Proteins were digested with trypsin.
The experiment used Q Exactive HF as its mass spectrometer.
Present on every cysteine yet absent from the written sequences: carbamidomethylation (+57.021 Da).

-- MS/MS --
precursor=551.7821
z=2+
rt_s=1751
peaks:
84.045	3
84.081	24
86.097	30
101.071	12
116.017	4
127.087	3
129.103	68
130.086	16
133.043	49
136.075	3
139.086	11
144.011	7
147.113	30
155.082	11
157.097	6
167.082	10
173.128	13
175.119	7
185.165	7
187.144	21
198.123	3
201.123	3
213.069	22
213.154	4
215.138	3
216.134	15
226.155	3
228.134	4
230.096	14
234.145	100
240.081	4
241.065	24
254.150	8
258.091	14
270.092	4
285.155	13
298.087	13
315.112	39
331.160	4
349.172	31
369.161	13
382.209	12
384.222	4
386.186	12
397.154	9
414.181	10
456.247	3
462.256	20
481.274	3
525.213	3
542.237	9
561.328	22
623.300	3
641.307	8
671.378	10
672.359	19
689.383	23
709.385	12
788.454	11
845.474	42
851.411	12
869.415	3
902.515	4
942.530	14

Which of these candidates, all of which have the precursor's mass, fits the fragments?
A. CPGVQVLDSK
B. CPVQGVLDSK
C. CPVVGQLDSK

Selected: A, CPGVQVLDSK. A count of matched b and y ions gives 15 for A, 11 for B and 9 for C.

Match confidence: 99%
Peaks accounted for:
imm(Q-NH3) 84.05
imm(K-NH3) 84.08
imm(L/I) 86.10
imm(Q) 101.07
internal PG-CO 127.09
y1-H2O 129.10
y1-NH3 130.09
a1 133.04
y1 147.11
internal PG 155.08
internal GV 157.10
y2-H2O 216.13
internal VQ 228.13
a2 230.10
y2 234.15
b2-H2O 240.08
internal PGV 254.15
b2 258.09
internal GVQ 285.16
b3 315.11
y3-H2O 331.16
y3 349.17
internal PGVQ 382.21
internal GVQV 384.22
a4 386.19
b4 414.18
internal QVLD 456.25
y4 462.26
internal PGVQV 481.27
b5-NH3 525.21
b5 542.24
y5 561.33
b6-H2O 623.30
b6 641.31
y6-H2O 671.38
y6-NH3 672.36
y6 689.38
y7 788.45
y8 845.47
b8-H2O 851.41
b8 869.42
y9 942.53